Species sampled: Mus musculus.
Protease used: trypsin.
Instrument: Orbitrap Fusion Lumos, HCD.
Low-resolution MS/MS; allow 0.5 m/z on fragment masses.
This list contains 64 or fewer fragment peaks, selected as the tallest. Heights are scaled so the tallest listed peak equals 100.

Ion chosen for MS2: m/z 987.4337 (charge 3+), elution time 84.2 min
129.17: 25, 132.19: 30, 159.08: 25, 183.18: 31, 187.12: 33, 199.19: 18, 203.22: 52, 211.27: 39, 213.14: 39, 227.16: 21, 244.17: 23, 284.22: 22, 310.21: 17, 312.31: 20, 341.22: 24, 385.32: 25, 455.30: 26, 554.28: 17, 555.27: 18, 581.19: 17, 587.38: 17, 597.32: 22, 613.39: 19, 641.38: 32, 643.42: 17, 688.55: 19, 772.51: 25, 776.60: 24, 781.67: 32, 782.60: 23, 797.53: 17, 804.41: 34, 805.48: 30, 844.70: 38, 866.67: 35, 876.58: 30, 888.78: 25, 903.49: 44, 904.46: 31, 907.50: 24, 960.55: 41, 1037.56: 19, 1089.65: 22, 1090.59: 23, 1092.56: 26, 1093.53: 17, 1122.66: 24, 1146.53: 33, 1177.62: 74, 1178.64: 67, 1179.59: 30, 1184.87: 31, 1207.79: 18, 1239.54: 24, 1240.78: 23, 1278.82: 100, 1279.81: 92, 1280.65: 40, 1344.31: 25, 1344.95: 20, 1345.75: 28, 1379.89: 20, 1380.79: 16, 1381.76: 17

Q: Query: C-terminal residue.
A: L/I (leucine or isoleucine).

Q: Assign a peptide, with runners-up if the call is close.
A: AFVHWYVGEGMEEGEFSEAREDMAAL, probability 99%

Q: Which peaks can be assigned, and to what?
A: y1 132.19, Imm-W 159.08, y2 203.22, b4 455.30, a5 613.39, b5 641.38, b6 804.41, y7 805.48, y8 876.58, b7 903.49, b7 iso1 904.46, b8 960.55, b9 1089.65, y10 1092.56, y10 iso1 1093.53, b10 1146.53, y11 1239.54, b22^2 1278.82, b23^2 1344.31, b24^2 1379.89

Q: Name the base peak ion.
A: At m/z 1278.82 the ion is b22^2, which denotes the first 22 residues (AFVHWYVGEGMEEGEFSEARED), charge 2+.

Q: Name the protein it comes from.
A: Tubulin alpha-1A chain (Tuba1a, P68369), residues 403 to 428; the same sequence is also encoded elsewhere (other genes: 3).

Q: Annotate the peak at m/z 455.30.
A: The signal at m/z 455.30 corresponds to b4, namely the first 4 residues (AFVH), charge 1+.